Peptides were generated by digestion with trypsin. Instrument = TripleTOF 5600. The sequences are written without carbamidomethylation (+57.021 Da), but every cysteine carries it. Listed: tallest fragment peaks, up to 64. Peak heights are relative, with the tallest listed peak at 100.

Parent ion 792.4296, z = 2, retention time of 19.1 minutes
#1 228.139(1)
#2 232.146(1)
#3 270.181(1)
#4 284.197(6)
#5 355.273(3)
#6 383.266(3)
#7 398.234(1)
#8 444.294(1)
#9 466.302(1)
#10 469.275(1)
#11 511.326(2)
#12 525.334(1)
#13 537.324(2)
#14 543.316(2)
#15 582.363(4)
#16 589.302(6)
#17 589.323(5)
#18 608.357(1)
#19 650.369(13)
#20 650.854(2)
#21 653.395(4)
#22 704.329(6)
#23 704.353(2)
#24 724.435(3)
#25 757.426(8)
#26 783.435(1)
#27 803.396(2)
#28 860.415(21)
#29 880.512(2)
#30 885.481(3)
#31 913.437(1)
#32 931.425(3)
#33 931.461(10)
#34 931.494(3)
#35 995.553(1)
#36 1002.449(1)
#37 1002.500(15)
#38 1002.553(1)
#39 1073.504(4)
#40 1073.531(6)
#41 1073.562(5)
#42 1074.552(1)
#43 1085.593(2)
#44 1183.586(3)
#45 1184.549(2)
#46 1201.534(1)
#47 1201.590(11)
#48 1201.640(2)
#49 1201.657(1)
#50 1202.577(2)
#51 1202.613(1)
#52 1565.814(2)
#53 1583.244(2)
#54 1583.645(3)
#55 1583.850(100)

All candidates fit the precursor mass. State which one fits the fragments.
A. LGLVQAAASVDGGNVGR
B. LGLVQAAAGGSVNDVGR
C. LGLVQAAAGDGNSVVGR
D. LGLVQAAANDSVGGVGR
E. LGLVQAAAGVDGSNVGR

Candidate E. The number of matched b and y ions is 11 for A, 12 for B, 12 for C, 11 for D and 16 for E.

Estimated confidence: 0.99
Assignments: 589.302: y6, 704.329: y7, 803.396: y8, 860.415: y9, 931.461: y10, 1002.500: y11, 1073.531: y12, 1201.590: y13, 284.197: b3, 383.266: b4, 511.326: b5, 582.363: b6, 653.395: b7, 724.435: b8, 880.512: b10, 995.553: b11, 913.437: y10-18, 1183.586: y13-18, 1184.549: y13-17, 355.273: a4, 783.435: parent-18^2, 1583.850: parent, 270.181: int(GLV)